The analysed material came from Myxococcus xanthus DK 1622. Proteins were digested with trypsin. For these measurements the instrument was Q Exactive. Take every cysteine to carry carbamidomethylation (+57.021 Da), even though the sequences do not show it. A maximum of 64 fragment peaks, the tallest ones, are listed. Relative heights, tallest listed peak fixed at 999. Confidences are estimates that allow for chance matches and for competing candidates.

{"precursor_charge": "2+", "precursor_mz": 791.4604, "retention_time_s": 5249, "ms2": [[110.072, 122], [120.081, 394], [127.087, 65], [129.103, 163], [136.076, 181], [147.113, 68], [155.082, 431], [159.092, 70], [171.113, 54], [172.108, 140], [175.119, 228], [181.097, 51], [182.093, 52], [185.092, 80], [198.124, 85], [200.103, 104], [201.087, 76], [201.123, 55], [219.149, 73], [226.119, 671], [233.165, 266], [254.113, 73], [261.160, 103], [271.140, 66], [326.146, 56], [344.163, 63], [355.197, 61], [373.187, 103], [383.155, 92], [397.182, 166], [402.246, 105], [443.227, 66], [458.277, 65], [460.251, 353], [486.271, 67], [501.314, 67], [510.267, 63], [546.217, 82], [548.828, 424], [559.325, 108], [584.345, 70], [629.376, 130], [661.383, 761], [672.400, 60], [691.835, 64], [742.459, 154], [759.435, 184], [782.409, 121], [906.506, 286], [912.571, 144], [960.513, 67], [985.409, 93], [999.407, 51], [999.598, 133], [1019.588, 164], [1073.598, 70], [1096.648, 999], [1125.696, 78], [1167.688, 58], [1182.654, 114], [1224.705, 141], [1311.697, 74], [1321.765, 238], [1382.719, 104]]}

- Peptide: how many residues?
  Length: 16 residues.

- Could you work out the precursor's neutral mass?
  A neutral mass of 1580.906 Da follows from (m/z − 1.00728) × 2.

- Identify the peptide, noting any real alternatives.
  #1 FLPGAPSGLLQVGGLR: firm

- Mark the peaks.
  y11 = 1096.648 | y14²⁺ = 661.383 | internal PGA = 226.119 | internal PG = 155.082 | y11²⁺ = 548.828 | immonium F = 120.081 | a2 = 233.165 | y14 = 1321.765 | y1 = 175.119 | y7 = 742.459 | y9 = 912.571 | y13 = 1224.705 | y10 = 999.598 | y6 = 629.376 | y4 = 402.246 | b2 = 261.160 | internal PS = 185.092 | y12²⁺ = 584.345 | y5 = 501.314 | b5 = 486.271 | internal PG-CO = 127.087 | a5 = 458.277 | internal PSGL = 355.197 | y12 = 1167.688 | internal GL = 171.113

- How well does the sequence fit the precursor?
  The calculated m/z equals 791.4592; accordingly, the error equals +1.5 ppm.

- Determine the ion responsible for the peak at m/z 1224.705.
  m/z 1224.705: y13, the last 13 residues (GAPSGLLQVGGLR), charge 1+.

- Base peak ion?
  Ion: y11. m/z: 1096.648. Corresponds to the last 11 residues (PSGLLQVGGLR), charge 1+.